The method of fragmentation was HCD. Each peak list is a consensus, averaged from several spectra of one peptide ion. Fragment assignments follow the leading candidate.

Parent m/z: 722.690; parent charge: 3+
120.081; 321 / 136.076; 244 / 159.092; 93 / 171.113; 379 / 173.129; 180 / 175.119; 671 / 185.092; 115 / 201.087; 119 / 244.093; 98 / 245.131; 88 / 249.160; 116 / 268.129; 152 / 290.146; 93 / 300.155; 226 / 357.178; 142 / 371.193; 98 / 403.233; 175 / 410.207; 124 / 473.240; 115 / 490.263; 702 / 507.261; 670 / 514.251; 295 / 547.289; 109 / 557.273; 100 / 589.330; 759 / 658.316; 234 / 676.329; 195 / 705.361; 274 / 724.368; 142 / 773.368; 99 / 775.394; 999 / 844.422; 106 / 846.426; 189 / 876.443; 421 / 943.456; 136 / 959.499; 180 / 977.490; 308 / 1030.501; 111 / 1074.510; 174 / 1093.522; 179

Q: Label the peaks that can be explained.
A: y1 at 175.12 | y2 at 290.15 | y3 at 403.23 | y4 at 490.26 | y5 at 589.33 | y7 at 775.39 | y8 at 876.44 | y9 at 977.49 | b2 at 171.11 | b3 at 300.16 | b4 at 371.19 | b7 at 676.33 | y4-NH3 at 473.24 | b5-H2O at 410.21 | b6-H2O at 557.27 | b7-H2O at 658.32 | b10-H2O at 943.46 | int EA at 201.09 | int PTSID at 514.25 | imm. F at 120.08

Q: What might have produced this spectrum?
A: {"LGEAGFTPTSIDTTADVSLDR": "99%"}

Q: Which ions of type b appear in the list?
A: b2, b3, b4 and b7.